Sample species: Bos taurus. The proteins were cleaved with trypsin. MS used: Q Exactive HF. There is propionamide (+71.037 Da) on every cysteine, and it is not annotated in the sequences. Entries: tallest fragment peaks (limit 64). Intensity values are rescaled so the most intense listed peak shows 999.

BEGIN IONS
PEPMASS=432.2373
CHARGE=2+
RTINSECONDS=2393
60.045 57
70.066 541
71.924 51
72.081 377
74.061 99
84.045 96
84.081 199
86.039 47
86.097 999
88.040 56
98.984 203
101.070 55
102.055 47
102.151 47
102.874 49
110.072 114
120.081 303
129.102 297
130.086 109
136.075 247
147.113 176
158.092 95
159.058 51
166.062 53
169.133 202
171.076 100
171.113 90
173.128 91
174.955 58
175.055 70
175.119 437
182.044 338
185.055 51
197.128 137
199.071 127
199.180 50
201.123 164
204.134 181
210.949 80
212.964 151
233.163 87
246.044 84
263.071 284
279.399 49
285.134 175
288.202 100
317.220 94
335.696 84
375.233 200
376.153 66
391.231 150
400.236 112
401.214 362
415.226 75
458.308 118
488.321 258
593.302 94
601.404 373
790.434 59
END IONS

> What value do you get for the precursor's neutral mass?
Result 862.460 Da; calc: (m/z − 1.00728) × 2.

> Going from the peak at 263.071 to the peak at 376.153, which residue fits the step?
Observed difference: 113.082. Matching residue: leucine or isoleucine (L/I). Residue mass: 113.084.

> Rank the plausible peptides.
DM[Oxidation]LLTVR
Confidence: 0.95
Alternatives: n/a

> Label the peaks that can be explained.
86.10 [imm(L/I)], 175.12 [y1+], 72.08 [imm(V)], 601.40 [y5+], 263.07 [b2+], 488.32 [y4+], 375.23 [y3+], 199.07 [b2-CH4SO+], 400.24 [precursor-CH4SO++], 74.06 [imm(T)], 158.09 [y1-NH3+], 376.15 [b3+], 88.04 [a1+]

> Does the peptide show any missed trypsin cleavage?
There are none.

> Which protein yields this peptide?
Fibulin-1 (FBLN1, A0AAA9TLZ1), residues 656 to 662.